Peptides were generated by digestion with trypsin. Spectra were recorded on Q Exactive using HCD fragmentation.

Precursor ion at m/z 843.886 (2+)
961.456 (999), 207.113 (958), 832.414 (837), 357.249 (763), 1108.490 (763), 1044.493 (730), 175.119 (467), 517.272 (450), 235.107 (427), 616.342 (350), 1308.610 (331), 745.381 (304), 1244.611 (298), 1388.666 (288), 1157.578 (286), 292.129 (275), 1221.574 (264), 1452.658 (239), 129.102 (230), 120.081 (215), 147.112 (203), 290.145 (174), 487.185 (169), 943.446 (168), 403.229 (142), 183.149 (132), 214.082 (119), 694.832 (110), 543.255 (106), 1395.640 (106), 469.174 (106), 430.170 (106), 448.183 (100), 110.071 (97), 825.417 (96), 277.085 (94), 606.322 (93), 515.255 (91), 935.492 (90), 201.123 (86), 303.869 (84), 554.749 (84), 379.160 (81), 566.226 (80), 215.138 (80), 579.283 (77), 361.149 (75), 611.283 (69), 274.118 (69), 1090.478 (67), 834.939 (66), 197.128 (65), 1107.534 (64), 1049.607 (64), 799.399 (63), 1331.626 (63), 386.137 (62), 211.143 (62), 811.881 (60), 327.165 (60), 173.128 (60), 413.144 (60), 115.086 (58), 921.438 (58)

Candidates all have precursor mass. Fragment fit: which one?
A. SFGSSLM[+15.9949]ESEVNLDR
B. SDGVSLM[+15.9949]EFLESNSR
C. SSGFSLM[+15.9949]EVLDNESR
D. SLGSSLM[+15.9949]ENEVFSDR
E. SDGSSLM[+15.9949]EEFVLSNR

SFGSSLM[+15.9949]ESEVNLDR, choice A. Count of matched b and y ions: 17 for A, 1 for B, 10 for C, 3 for D and 1 for E.

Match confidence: firm
Peak assignments:
175.119 y1
290.145 y2
403.229 y3
517.272 y4
616.342 y5
745.381 y6
832.414 y7
961.456 y8
1108.490 y9
554.749 y9^2+
1221.574 y10
1308.610 y11
1395.640 y12
1452.658 y13
235.107 b2
292.129 b3
379.160 b4
943.446 y8-H2O
1044.493 y9-CH4SO
1090.478 y9-H2O
1157.578 y10-CH4SO
1244.611 y11-CH4SO
1388.666 y13-CH4SO
274.118 b3-H2O
361.149 b4-H2O
448.183 b5-H2O
207.113 a2
811.881 precursor-CH4SO^2+
173.128 internal-SL-CO
201.123 internal-SL
277.085 internal-M[+15.9949]E
120.081 F immonium